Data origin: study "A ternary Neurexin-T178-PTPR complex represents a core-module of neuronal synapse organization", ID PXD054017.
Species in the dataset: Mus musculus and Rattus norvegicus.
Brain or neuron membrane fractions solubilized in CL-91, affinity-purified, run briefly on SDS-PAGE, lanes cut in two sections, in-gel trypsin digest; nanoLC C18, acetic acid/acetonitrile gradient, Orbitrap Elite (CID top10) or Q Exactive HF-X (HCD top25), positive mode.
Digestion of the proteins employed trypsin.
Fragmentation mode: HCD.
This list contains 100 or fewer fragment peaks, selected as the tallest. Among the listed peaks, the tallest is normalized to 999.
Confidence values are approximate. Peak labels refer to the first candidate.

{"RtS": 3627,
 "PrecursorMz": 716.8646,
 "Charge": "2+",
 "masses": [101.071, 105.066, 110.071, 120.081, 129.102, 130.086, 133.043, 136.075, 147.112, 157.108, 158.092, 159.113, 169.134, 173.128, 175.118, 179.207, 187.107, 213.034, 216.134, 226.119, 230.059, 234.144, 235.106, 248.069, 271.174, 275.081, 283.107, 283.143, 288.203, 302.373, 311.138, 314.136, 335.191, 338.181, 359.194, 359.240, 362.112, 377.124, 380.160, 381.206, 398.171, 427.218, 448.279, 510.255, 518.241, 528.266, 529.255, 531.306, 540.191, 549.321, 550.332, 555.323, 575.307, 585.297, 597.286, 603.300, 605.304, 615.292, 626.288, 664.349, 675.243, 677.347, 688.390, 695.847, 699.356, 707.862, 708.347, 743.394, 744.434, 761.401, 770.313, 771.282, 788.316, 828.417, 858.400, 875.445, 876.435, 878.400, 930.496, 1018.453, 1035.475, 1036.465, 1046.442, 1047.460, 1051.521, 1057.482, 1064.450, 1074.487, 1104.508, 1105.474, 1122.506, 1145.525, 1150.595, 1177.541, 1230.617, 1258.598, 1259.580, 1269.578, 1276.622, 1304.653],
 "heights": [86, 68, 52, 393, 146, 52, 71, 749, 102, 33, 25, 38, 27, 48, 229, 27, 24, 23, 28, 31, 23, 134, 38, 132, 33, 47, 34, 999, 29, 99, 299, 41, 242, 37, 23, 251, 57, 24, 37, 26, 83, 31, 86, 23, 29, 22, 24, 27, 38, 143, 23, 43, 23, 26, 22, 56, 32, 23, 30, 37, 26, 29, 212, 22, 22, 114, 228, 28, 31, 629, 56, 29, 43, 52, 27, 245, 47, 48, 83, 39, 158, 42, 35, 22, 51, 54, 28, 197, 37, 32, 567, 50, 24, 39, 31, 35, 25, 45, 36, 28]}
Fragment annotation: 157.11 [y1-18] | 158.09 [y1-17] | 175.12 [y1] | 271.17 [y2-17] | 288.20 [y2] | 359.24 [y3] | 555.32 [b5] | 605.30 [y5] | 707.86 [precursor-18^2+] | 708.35 [precursor-17^2+] | 828.42 [b8] | 878.40 [y8] | 1046.44 [y10-18] | 1047.46 [y10-18 isotope] | 1064.45 [y10] | 1074.49 [b10] | 1145.53 [b11] | 1177.54 [y11] | 1230.62 [a12] | 1258.60 [b12] | 1259.58 [y12-17] | 1276.62 [y12]
Ranked matches:
1) RVLGESGEMDALR, 99%
Formula: C58H101N19O21S | Precursor mass error: +0.4 ppm | Intensity explained: 18% | Bonds covered: 8 of 12 | Measured neutral mass: 1431.715 Da
Probable co-eluting peptide: YFSC[Carbamidomethyl]NPDTITSK/2 at m/z 716.82, with 147.11 [y1] | 234.14 [y2] | 311.14 [b2] | 335.19 [y3] | 398.17 [b3] | 448.28 [y4] | 549.32 [y5] | 664.35 [y6] | 761.40 [y7] | 875.45 [y8] | 1035.48 [y9] | 1122.51 [y10] | 1269.58 [y11]